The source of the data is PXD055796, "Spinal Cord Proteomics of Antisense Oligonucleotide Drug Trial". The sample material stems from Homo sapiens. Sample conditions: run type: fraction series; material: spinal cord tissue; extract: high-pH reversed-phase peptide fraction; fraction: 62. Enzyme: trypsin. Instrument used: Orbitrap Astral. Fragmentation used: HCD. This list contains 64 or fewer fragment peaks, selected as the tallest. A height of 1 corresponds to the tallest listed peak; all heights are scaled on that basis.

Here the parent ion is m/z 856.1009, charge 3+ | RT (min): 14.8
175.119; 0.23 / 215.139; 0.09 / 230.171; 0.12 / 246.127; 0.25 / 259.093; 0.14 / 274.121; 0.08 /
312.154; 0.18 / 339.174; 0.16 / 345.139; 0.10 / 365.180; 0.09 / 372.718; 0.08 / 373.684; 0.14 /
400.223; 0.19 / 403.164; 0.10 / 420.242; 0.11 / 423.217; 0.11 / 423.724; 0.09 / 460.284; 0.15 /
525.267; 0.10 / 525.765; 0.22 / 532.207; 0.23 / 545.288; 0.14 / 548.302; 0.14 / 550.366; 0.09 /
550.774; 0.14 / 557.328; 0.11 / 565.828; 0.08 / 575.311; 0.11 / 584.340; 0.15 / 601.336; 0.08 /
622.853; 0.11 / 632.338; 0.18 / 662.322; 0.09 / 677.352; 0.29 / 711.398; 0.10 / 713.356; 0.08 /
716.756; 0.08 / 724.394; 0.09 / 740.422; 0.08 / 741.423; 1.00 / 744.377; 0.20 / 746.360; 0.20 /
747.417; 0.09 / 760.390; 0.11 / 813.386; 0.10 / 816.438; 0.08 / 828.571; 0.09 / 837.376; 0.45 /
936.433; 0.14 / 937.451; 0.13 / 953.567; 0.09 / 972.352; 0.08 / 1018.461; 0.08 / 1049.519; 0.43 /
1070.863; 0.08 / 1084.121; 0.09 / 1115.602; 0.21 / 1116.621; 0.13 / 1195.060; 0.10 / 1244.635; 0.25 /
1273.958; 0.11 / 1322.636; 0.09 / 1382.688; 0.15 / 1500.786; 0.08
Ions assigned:
175.119,y1
460.284,y4
575.311,y5
632.338,y6
760.390,y7
1115.602,y10
1244.635,y11
420.242,b1
548.302,b3
677.352,b4
837.376,b5
936.433,b6
1049.519,b7
1322.636,b9
403.164,internal C[Carbamidomethyl]LE
532.207,internal C[Carbamidomethyl]LEE
ID: [TMTpro]-DAGEC[Carbamidomethyl]VIC[Carbamidomethyl]LEELLQGDTIAR (99%)
Modified residues: a TMTpro tag on the N-terminus, carbamidomethylation on C5 and carbamidomethylation on C8
Backbone bonds with an ion: 13 of 19
Source protein: E3 ubiquitin-protein ligase ZNRF1 (ZNRF1, Q8ND25)
Position in protein: 180-199
Organism: Homo sapiens
Observed mass: 2565.281 Da
Order not shown by the fragments: A2-G3, C8-L9, E11-L13, T17-A19